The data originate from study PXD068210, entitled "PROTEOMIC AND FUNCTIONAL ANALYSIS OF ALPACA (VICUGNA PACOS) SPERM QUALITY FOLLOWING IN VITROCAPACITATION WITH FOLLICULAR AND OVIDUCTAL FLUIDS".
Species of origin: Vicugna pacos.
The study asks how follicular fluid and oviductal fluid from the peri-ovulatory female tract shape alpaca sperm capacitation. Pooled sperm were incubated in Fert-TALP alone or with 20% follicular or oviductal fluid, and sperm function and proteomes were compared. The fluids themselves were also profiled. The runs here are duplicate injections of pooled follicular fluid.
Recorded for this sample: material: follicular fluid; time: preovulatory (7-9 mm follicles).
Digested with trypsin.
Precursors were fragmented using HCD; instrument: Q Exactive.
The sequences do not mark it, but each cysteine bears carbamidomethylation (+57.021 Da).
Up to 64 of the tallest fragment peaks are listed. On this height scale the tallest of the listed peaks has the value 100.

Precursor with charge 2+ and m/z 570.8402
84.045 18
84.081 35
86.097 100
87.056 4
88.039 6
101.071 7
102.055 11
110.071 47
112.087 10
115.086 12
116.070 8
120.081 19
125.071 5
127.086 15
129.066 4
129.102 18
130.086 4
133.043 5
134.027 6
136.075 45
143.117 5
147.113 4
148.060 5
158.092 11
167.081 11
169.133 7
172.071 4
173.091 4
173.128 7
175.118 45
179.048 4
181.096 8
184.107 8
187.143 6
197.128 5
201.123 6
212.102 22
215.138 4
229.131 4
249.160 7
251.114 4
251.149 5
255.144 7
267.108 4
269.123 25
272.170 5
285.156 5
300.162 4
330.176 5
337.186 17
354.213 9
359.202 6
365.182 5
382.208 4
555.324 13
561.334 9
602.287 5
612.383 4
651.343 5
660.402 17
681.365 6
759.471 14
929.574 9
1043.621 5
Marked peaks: y1 at 175.118 | y5 at 561.334 | y6 at 660.402 | y7 at 759.471 | y9 at 929.574 | y10 at 1043.621 | b2 at 212.102 | b3 at 269.123 | b4 at 382.208 | y1-NH3 at 158.092 | y2-NH3 at 229.131 | y3-NH3 at 330.176 | b3-H2O at 251.114 | b4-NH3 at 365.182 | a2 at 184.107 | a4 at 354.213 | internal NGL at 285.156 | immonium L/I at 86.097 | immonium N at 87.056 | immonium R-NH3 at 112.087
First choice: PNGLVVTITAR - 99%
Modifications: none
Molecular formula: C50H89N15O15
Intensity explained: 42%
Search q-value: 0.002
From protein: Complement C3 (C3, A0A6I9IV73)
Location: 246-256
Taxon: Vicugna pacos
Cleavage: one end was not made by the enzyme
Residues whose order the peaks leave open: T7-A10